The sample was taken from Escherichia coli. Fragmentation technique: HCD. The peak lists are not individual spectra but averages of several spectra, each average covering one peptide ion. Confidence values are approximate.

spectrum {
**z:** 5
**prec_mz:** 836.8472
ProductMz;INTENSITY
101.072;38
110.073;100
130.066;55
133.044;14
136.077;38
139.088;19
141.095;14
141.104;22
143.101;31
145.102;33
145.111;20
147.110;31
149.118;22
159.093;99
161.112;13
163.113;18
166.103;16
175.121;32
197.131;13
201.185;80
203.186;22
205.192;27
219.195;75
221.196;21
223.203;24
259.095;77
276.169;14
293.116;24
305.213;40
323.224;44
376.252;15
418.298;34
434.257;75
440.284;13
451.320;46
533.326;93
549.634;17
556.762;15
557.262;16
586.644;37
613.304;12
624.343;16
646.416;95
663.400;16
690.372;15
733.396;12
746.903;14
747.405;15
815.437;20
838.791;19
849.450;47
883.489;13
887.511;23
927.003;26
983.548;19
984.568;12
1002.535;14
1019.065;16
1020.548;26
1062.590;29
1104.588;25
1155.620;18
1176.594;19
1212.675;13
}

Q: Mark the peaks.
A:
175.12	y1 +R
276.17	y2 +T
887.51	y7
1002.54	y8 +D
883.49	y12^2
927.00	y13^2 +S
983.55	y14^2 +L
1019.07	y15^2 +A
1062.59	y16^2 +S
1155.62	y17^2 +W
434.26	b1 +[+304.2054]-E
533.33	b2 +V
646.42	b3 +L
690.37	b9^2
746.90	b10^2 +L
815.44	b11^2 +H
586.64	b12^3 +Q
624.34	b13^3 +L
1020.55	b14-17^2
663.40	int(TEK[+304.2054])
101.07	imm. Q
110.07	imm. H
133.04	imm. C(cam)
159.09	imm. W
305.21	whole tag
747.41	b10^2 13C

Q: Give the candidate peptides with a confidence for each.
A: [+304.2054]-EVLPPQHNC[+57.0215]LHQLWSALSTTEK[+304.2054]DQLEQITR
Chance of being right: 99%